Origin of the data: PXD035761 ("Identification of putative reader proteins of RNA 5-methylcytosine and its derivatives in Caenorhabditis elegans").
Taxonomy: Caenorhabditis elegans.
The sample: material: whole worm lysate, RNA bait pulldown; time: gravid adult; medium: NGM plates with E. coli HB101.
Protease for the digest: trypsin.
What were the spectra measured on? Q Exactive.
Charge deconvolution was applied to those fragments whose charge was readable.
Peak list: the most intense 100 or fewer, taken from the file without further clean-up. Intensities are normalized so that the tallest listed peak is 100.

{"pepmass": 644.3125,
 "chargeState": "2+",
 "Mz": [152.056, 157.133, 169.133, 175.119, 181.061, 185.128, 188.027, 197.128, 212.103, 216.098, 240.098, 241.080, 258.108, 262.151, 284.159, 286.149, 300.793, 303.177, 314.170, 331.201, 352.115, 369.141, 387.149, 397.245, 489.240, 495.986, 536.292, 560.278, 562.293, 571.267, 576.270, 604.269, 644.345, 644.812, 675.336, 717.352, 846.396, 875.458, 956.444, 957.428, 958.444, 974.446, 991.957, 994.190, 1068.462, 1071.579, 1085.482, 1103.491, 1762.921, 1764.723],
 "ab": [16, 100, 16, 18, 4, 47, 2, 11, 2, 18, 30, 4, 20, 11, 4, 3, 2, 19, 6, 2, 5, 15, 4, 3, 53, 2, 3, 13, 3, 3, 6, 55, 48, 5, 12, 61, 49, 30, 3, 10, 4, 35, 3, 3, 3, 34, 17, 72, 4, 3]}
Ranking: {"AIEQELDGEQR": "confident, 99%"}
PTMs: none
Share of listed intensity explained: 69%
Bonds covered: 8 of 10
Organism: Caenorhabditis elegans
Precursor neutral mass: 1286.610 Da
Assigned peaks:
157.133 → a2
175.119 → y1
185.128 → b2
240.098 → internal EQ-H2O
258.108 → internal EQ
286.149 → y2-NH3
303.177 → y2
314.170 → b3
369.141 → internal EQE-H2O
387.149 → internal EQE
489.240 → y4
571.267 → b5
604.269 → y5
717.352 → y6
846.396 → y7
956.444 → y8-H2O
957.428 → y8-NH3
974.446 → y8
1085.482 → y9-H2O
1103.491 → y9